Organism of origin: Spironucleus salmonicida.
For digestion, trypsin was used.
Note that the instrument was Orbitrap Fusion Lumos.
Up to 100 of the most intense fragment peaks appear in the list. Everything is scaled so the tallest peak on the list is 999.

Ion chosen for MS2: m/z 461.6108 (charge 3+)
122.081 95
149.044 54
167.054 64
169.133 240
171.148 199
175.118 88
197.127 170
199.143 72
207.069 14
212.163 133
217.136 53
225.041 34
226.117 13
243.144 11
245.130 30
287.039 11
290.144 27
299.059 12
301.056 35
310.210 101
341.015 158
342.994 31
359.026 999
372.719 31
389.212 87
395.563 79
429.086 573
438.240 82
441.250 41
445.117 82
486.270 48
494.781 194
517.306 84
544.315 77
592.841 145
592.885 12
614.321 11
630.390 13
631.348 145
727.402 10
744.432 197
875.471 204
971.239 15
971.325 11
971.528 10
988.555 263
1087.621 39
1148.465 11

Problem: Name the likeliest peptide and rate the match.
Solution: VVPVLMLNKVDR
ID confidence: almost certain

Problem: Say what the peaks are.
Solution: y1 at 175.12, y2 at 290.14, y3 at 389.21, y4 at 517.31, y5 at 631.35, y6 at 744.43, y6++ at 372.72, y7 at 875.47, y7++ at 438.24, y8 at 988.56, y8++ at 494.78, y9 at 1087.62, y9++ at 544.32, y10++ at 592.84, y10+++ at 395.56, b2 at 199.14, y5-NH3 at 614.32, y6-NH3 at 727.40, y8-NH3 at 971.53, y8-NH3++ at 486.27, a2 at 171.15, internal PVL at 310.21, internal PVLM at 441.25